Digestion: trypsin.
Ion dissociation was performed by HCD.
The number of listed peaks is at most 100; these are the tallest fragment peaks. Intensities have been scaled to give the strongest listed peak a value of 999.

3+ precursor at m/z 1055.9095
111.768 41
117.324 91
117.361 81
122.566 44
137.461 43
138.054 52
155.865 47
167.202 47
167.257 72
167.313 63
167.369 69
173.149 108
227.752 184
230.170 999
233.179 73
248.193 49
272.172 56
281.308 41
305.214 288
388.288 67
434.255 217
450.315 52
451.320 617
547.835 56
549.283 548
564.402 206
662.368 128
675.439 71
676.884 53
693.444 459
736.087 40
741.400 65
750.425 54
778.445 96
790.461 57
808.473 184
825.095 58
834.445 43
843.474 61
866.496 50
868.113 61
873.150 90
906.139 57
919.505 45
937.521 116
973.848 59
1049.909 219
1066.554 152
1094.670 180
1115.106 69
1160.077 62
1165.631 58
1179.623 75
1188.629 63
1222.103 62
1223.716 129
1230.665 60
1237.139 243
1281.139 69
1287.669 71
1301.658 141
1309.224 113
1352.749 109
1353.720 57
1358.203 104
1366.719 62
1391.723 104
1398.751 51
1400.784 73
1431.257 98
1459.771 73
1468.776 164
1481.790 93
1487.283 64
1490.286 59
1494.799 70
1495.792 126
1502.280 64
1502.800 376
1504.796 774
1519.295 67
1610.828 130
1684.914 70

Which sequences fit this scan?
(+304.21)-EDLK(+304.21)EEEEGK(+304.21)EEDEIK(+304.21)
Confidence in the match: 99%
Close rivals: nothing close

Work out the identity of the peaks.
mz,ion
451.320,y1+
549.283,b2+
693.444,y3+
305.214,intact tag
1237.139,b13++
1049.909,prec-H2O+++
434.255,b1+
564.402,y2+
808.473,y4+
1094.670,b4+
1066.554,y6+
1301.658,b14++
1610.828,b8+
1223.716,b5+
662.368,b3+
937.521,y5+
1309.224,y14++
1352.749,b6+
1358.203,b15++
778.445,y8++
1481.790,b7+
873.150,y14+++
1179.623,b12++
675.439,y3-H2O+
1684.914,y9+
1115.106,b11++
741.400,b7++
1366.719,y15++
790.461,y4-H2O+
547.835,b4++
676.884,b6++
919.505,y5-H2O+
834.445,b9++